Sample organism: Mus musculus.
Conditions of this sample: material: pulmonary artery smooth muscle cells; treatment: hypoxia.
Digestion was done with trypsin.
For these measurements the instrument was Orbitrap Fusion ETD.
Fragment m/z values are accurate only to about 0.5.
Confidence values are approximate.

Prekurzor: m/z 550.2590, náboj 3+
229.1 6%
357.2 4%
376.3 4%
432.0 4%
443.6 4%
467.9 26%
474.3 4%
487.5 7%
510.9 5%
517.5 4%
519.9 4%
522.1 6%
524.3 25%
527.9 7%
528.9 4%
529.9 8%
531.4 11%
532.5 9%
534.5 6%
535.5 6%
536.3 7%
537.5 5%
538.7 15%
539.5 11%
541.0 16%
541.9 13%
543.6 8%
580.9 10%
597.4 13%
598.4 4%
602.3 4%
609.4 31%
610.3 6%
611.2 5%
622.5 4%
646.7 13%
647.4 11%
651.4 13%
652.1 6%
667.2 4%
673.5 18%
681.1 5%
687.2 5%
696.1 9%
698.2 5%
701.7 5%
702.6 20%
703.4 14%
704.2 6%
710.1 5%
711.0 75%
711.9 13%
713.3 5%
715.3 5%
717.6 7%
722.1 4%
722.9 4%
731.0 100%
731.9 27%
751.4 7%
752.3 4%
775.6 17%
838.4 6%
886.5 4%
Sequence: GMDQGLLGMC(cam)PGEKR, probability 90%
Modified residues: carbamidomethylation on C10
Formula: C66H113N21O22S3
Monoisotopic mass: 1647.7531 Da
Error: +1.2 ppm
Bonds covered: 5 of 14
From protein: Peptidyl-prolyl cis-trans isomerase FKBP10 (Fkbp10, Q61576)
Species: Mus musculus
Residues the ladder does not order: Q4-L6, G8-R15
Ions assigned:
229.1 6% "unknown"
357.2 4% "unknown"
376.3 4% "unknown"
432.0 4% "unknown"
443.6 4% "unknown"
467.9 26% "y8^2"
474.3 4% "unknown"
487.5 7% "unknown"
510.9 5% "unknown"
517.5 4% "unknown"
519.9 4% "unknown"
522.1 6% "unknown"
524.3 25% "y9^2"
527.9 7% "unknown"
528.9 4% "unknown"
529.9 8% "unknown"
531.4 11% "y14^3"
532.5 9% "unknown"
534.5 6% "unknown"
535.5 6% "unknown"
536.3 7% "unknown"
537.5 5% "unknown"
538.7 15% "unknown"
539.5 11% "unknown"
541.0 16% "unknown"
541.9 13% "unknown"
543.6 8% "unknown"
580.9 10% "y10^2 or b11^2"
597.4 13% "unknown"
598.4 4% "unknown"
602.3 4% "b6"
609.4 31% "y11^2 or b12^2"
610.3 6% "unknown"
611.2 5% "unknown"
622.5 4% "unknown"
646.7 13% "unknown"
647.4 11% "unknown"
651.4 13% "unknown"
652.1 6% "unknown"
667.2 4% "unknown"
673.5 18% "y12^2"
681.1 5% "unknown"
687.2 5% "unknown"
696.1 9% "unknown"
698.2 5% "unknown"
701.7 5% "unknown"
702.6 20% "unknown"
703.4 14% "unknown"
704.2 6% "unknown"
710.1 5% "unknown"
711.0 75% "unknown"
711.9 13% "unknown"
713.3 5% "unknown"
715.3 5% "b7"
717.6 7% "unknown"
722.1 4% "unknown"
722.9 4% "unknown"
731.0 100% "y13^2"
731.9 27% "unknown"
751.4 7% "unknown"
752.3 4% "unknown"
775.6 17% "unknown"
838.4 6% "unknown"
886.5 4% "unknown"